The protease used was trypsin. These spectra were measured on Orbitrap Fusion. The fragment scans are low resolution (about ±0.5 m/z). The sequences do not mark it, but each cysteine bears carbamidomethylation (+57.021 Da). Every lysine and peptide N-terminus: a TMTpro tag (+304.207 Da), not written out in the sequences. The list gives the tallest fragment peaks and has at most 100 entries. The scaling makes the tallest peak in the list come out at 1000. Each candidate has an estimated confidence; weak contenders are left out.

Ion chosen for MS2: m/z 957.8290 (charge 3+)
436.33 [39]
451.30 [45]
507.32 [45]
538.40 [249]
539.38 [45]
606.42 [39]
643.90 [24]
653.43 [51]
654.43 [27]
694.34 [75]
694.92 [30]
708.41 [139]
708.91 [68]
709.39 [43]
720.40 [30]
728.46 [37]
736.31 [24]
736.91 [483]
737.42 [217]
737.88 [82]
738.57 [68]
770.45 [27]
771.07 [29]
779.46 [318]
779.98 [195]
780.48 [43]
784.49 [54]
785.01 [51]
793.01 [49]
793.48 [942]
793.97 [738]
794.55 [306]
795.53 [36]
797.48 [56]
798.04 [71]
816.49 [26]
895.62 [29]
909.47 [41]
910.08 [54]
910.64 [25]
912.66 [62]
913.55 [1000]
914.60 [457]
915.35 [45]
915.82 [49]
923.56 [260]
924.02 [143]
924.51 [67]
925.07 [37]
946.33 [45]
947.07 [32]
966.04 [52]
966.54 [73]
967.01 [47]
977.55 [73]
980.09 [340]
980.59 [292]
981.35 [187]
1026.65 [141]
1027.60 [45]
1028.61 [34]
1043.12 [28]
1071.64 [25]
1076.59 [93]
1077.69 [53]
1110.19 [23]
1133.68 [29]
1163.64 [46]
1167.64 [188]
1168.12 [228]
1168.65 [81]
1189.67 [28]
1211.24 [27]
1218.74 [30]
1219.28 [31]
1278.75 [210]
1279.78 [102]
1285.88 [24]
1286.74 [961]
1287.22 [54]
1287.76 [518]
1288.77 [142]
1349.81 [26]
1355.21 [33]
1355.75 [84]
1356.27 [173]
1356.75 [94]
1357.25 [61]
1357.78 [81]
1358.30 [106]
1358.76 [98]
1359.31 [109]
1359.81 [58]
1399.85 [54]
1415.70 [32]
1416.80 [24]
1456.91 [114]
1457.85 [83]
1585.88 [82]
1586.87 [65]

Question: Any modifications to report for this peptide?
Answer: Nope.

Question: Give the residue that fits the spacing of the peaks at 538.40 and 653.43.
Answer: The observed gap, 115.03, agrees with the residue mass of aspartate (D), 115.03.

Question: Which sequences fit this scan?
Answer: MAVNQEVSDHGLPYLPYDSK, probability 99%

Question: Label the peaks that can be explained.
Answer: y1 at 451.30 | y2 at 538.40 | y3 at 653.43 | y4 at 816.49 | y5 at 913.55 | y6 at 1026.65 | y7 at 1189.67 | y8 at 1286.74 | y9 at 1399.85 | y10 at 1456.91 | y11²⁺ at 797.48 | y17²⁺ at 1133.68 | y19²⁺ at 1218.74 | b1 at 436.33 | b2 at 507.32 | b3 at 606.42 | b6 at 977.55 | b8 at 1163.64 | b9 at 1278.75 | b10 at 1415.70 | b10²⁺ at 708.41 | b11²⁺ at 736.91 | b12 at 1585.88 | b12²⁺ at 793.48 | b14²⁺ at 923.56 | b15²⁺ at 980.09 | b17²⁺ at 1110.19 | b18²⁺ at 1167.64 | b19²⁺ at 1211.24 | y5-H2O at 895.62 | b7 or y16²⁺ at 1076.59 | y2 M+1 at 539.38 | y3 M+1 at 654.43 | y5 M+1 at 914.60 | y6 M+1 at 1027.60 | b9 M+1 at 1279.78 | b10 M+1 at 1416.80 | y10 M+1 at 1457.85 | b12 M+1 at 1586.87

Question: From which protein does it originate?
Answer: Lactoperoxidase (EGK_08576, G7NHR9), residues 330 to 349 (not unique: other genes encoding it, 1).